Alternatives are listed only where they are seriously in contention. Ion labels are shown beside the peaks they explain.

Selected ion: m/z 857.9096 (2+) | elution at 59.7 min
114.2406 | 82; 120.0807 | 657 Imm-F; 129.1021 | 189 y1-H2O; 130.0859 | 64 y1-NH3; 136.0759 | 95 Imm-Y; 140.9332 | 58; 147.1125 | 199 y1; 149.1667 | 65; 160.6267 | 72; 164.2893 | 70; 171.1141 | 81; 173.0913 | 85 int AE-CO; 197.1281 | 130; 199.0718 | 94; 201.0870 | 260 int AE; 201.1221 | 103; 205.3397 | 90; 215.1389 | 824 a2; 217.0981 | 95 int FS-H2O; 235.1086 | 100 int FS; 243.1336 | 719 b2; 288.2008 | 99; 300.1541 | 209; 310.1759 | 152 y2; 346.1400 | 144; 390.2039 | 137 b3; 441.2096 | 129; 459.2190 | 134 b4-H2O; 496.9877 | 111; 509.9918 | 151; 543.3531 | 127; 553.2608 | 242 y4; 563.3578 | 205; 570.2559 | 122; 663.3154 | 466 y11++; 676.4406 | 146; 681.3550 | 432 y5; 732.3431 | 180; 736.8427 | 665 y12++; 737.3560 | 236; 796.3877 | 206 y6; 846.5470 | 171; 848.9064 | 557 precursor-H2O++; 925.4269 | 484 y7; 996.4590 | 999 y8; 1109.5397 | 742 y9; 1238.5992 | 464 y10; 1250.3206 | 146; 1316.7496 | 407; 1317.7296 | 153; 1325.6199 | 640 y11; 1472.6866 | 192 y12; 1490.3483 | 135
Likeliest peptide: ELFSELAEDKENYK
Assignment confidence: firm
Modifications: none | Formula: C76H115N17O28 | Calculated monoisotopic mass: 1713.8097 Da | Precursor mass error: -3.0 ppm | Matched intensity: 73% | Bonds covered: 11 of 13 | Order taken from the database: E1-L2, E11-N12

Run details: Sampled organism(s): Homo sapiens. Frag. method: HCD.